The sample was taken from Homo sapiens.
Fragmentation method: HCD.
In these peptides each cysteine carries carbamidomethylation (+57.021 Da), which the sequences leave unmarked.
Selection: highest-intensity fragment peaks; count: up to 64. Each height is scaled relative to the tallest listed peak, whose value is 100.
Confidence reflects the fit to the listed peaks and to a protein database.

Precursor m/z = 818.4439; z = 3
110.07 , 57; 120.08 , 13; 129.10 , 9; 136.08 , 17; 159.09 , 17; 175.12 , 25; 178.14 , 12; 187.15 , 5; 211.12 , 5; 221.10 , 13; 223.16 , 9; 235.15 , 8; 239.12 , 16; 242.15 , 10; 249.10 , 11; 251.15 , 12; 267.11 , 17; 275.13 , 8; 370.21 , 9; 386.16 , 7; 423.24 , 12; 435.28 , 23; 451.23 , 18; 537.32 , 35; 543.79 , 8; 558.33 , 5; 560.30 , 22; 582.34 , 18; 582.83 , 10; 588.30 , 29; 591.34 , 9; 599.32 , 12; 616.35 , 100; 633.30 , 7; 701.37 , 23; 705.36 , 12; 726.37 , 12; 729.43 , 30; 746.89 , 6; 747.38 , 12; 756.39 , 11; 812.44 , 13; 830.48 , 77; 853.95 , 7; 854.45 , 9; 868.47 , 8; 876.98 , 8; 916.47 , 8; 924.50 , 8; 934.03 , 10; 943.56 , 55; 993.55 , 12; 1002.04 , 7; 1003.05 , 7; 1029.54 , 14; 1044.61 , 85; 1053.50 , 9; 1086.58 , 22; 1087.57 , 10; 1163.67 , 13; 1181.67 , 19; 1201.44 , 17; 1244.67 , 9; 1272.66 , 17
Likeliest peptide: LAEHHITNLGWHTLTLPSSGLR [secure]
Chemical formula: C110H173N33O31
Calculated monoisotopic mass: 2452.2975 Da
Precursor mass error: +5.0 ppm
Explained intensity: 78%
Backbone bonds with an ion: 13 of 21
Protein match: Inhibin beta E chain (INHBE, P58166)
Taxon: Homo sapiens
Neutral mass: 2452.310 Da
Peak assignments: 175.12: y1, 616.35: y6, 729.43: y7, 830.48: y8, 943.56: y9, 1044.61: y10, 1181.67: y11, 591.34: y11 2+, 876.98: y16 2+, 1002.04: y18 2+, 451.23: b4, 588.30: b5, 701.37: b6, 916.47: b8, 1029.54: b9, 1086.58: b10, 543.79: b10 2+, 1272.66: b11, 705.36: b12 2+, 599.32: y6-NH3, 1163.67: y11-H2O, 582.34: y11-H2O 2+, 582.83: y11-NH3 2+, 868.47: y16-NH3 2+, 924.50: y17-H2O 2+, 993.55: y18-NH3 2+, 746.89: b13-H2O 2+, 747.38: b13-NH3 2+, 853.95: b15-H2O 2+, 854.45: b15-NH3 2+, 423.24: a4, 560.30: a5, 812.44: precursor-H2O 3+, 211.12: internal HT-CO, 221.10: internal HT-H2O, 223.16: internal HI-CO, 239.12: internal HT, 249.10: internal EH-H2O, 251.15: internal HI, 267.11: internal EH, 275.13: internal HH, 110.07: imm. H, 159.09: imm. W